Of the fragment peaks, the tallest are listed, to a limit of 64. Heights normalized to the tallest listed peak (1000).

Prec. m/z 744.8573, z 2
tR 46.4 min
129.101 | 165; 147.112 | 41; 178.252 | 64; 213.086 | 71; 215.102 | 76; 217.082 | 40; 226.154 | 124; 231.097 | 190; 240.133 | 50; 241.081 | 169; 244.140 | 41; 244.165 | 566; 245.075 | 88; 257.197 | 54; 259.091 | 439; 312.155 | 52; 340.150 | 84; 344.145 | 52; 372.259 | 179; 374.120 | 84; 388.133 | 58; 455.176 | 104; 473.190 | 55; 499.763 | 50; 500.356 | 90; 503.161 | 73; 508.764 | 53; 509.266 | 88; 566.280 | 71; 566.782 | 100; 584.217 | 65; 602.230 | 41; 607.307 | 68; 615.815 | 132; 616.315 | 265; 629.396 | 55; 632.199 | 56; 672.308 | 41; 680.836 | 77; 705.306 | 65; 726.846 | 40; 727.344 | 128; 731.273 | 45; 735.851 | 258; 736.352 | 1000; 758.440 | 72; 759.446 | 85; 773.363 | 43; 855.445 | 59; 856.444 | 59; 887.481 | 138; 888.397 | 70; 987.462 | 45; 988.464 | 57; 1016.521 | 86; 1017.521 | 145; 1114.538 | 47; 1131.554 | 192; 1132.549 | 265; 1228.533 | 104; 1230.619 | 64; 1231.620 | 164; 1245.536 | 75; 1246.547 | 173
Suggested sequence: EEVDEEEEKKPK (0.99)
Mods: none
Calculated mass: 1487.6991 Da
Precursor mass error: +0.6 ppm
Backbone bonds with an ion: 10 of 11
Neutral mass: 1487.700 Da
Residues the ladder does not order: none
Assignments:
mz,ion
244.165,y2
259.091,b2
1132.549,y9 13C
735.851,parent-H2O++
1131.554,y9
231.097,a2
372.259,y3
241.081,b2-H2O
129.101,y1-H2O
887.481,y7
615.815,y10++
226.154,y2-H2O
1228.533,b10-NH3
455.176,b4-H2O
566.782,y9++ 13C
500.356,y4
245.075,DE internal
1016.521,y8
374.120,DEE internal
340.150,b3-H2O
215.102,VD internal
1245.536,b10
503.161,DEEE internal
758.440,y6
566.280,y9++
607.307,y10-NH3++
584.217,b5-H2O
1230.619,y10
388.133,EEE internal
629.396,y5
473.190,b4
257.197,KK internal
508.764,y8++
344.145,EVD internal
499.763,y8-H2O++
731.273,b6
602.230,b5
147.112,y1
217.082,DE-CO internal

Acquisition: Recorded for this sample: organism: Saccharomyces cerevisiae. Digestion of the proteins employed trypsin. Precursors were fragmented using HCD.